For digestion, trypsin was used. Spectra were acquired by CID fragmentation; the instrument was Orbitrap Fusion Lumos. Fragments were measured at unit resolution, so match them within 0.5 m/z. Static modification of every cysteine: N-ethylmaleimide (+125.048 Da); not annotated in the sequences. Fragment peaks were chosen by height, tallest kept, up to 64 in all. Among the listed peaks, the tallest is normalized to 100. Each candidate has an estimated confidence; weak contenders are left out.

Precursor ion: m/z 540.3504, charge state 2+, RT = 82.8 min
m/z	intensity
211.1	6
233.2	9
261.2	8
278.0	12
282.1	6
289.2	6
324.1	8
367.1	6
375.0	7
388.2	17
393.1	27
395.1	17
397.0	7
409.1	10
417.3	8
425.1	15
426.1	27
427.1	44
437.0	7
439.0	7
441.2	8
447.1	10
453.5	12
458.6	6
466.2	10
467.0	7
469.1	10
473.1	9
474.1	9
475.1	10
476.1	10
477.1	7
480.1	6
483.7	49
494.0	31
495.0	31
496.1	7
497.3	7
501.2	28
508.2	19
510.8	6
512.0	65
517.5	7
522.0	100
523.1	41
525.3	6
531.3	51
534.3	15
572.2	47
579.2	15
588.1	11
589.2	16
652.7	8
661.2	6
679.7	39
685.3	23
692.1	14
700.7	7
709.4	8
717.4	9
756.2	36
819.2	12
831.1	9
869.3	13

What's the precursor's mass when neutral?
A neutral mass of 1078.686 Da follows from (m/z − 1.00728) × 2.

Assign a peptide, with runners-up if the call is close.
LPLALALVNR
Conf.: 99%

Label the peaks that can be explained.
ion	m/z
p-18^2	531.3
y9^2	483.7
y5	572.2
y7	756.2
y4	501.2
y6	685.3
b5	508.2
y3	388.2
b4	395.1
b6	579.2
y8	869.3
b3	324.1
b2	211.1
a4	367.1

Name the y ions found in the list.
y3, y4, y5, y6, y7, y8 and y9.

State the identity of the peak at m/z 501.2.
What appears at m/z 501.2 is y4, namely the last 4 residues (LVNR), charge 1+.

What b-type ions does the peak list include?
b2, b3, b4, b5 and b6.